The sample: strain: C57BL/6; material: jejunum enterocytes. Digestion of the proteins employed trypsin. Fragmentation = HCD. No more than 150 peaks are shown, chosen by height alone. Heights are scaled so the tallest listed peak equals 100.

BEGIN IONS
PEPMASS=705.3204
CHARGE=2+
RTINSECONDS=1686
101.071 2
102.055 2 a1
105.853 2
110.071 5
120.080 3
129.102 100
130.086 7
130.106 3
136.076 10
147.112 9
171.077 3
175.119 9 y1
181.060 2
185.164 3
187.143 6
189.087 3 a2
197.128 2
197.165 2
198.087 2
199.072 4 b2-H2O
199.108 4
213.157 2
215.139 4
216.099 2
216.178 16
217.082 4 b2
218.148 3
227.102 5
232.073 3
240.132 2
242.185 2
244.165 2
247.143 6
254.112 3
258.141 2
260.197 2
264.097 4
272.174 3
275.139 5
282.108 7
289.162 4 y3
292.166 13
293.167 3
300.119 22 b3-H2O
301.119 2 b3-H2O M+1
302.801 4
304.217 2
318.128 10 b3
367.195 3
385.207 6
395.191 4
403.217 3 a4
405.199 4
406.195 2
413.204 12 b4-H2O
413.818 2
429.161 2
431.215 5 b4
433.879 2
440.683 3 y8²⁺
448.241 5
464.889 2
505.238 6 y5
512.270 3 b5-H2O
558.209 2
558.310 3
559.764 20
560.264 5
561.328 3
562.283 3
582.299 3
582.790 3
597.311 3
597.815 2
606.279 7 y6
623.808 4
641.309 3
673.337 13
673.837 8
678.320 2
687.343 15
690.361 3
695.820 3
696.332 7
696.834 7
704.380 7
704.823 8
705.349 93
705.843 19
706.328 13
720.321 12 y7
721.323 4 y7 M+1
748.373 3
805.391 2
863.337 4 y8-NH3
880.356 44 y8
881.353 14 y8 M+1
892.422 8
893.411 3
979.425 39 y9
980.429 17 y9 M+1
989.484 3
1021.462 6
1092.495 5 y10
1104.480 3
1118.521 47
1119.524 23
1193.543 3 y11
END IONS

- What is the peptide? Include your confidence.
  ESTIVC[Carbamidomethyl]NTSEGGR
Conf.: confident, 99%
Could also be: nothing close

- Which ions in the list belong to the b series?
  b2, b3 and b4.